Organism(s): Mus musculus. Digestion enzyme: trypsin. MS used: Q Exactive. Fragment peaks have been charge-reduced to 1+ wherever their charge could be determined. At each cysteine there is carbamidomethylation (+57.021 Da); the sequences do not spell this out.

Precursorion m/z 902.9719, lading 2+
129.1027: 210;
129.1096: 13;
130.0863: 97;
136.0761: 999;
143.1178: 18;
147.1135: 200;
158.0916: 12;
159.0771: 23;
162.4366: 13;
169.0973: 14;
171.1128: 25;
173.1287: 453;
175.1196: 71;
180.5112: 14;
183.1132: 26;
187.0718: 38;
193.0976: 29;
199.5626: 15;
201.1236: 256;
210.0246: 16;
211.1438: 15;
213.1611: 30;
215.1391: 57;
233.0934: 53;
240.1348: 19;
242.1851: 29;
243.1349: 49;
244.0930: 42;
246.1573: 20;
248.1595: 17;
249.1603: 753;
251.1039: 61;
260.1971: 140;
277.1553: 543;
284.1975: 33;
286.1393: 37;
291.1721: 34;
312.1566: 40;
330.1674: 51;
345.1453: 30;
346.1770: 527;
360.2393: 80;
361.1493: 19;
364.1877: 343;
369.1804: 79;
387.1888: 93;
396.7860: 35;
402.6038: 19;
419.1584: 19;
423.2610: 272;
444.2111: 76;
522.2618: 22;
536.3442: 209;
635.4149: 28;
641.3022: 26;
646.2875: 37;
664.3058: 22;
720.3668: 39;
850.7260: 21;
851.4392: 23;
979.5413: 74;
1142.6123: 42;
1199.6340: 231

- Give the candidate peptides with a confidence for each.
    LYSLEGYGTDAVIYIK	very strong, 99%

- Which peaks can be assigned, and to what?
  129.10 is y(1)-H2O | 130.09 is y(1)-NH3 | 136.08 is Imm-Y | 143.12 is int AV-CO | 147.11 is y(1) | 159.08 is int GT | 171.11 is int AV | 173.13 is int SL-CO | 183.11 is int SL-H2O | 187.07 is int EG | 201.12 is int SL | 213.16 is int VI | 215.14 is int LE-CO | 233.09 is int YS-H2O | 242.19 is y(2)-H2O | 243.13 is int LE | 249.16 is a(2) | 251.10 is int YS | 260.20 is y(2) | 277.16 is b(2) | 284.20 is int AVI | 286.14 is int DAV | 312.16 is int SLE-H2O | 330.17 is int SLE | 346.18 is b(3)-H2O | 364.19 is b(3) | 387.19 is int SLEG | 423.26 is y(3) | 536.34 is y(4) | 635.41 is y(5) | 979.54 is y(9) | 1142.61 is y(10) | 1199.63 is y(11)